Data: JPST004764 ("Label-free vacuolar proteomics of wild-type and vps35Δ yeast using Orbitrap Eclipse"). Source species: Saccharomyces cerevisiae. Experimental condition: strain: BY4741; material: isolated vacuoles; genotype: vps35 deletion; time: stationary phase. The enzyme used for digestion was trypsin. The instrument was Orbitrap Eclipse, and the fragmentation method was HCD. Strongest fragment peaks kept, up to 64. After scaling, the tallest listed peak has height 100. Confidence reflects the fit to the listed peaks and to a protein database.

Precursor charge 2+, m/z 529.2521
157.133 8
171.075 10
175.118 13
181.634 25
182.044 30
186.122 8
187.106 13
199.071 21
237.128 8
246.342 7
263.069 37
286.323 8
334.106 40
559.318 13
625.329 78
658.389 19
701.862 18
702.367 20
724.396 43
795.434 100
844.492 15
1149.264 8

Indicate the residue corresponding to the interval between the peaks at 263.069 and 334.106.
Observed 71.037, residue mass 71.037, matched to alanine (A).

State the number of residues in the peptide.
9 residues long.

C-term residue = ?
Arginine, symbol R.

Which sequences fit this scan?
DM[Oxidation]AVSYLSR 0.99

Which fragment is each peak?
175.118 = y1 | 187.106 = internal VS | 199.071 = b2-CH4SO | 263.069 = b2 | 334.106 = b3 | 625.329 = y5 | 724.396 = y6 | 795.434 = y7

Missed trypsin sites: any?
No missed sites.

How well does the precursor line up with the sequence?
The deviation from the calculated m/z of 529.2528 is -1.3 ppm.

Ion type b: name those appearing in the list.
b2 and b3.

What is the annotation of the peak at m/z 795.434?
At m/z 795.434: y7, corresponding to the last 7 residues (AVSYLSR), charge 1+.